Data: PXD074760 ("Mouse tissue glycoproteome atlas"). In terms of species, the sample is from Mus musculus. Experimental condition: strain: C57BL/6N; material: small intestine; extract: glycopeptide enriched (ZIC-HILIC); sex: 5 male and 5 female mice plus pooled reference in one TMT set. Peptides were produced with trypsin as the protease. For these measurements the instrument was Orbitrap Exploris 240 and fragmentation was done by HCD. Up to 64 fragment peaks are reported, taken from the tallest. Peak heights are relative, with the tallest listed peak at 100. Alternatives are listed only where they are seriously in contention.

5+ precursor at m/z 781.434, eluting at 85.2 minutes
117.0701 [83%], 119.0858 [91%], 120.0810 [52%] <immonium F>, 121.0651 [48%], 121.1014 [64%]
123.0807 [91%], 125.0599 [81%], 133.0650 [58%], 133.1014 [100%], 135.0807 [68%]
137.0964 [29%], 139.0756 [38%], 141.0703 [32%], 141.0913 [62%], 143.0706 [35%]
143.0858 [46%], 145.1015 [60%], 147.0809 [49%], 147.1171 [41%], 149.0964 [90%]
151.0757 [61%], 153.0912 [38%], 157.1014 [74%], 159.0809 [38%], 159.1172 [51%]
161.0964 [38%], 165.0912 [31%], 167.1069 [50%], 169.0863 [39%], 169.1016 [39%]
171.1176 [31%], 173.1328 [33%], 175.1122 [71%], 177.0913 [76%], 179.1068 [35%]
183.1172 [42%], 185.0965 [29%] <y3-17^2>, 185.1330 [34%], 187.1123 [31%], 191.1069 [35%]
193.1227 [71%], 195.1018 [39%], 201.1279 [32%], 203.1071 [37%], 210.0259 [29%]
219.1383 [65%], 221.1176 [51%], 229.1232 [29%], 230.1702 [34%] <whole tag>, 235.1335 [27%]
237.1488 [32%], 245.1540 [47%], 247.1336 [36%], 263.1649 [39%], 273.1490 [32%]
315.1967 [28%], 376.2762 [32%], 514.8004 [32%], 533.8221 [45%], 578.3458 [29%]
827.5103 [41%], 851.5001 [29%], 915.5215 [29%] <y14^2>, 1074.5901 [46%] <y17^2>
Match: (+229.16)-LATLGGSQALGLDSEIGNFEVGK(+229.16)EFDALLINPR
Probability correct: 60%
Not ruled out: none of these (confidence 40%)
Precursor neutral mass: 3902.134 Da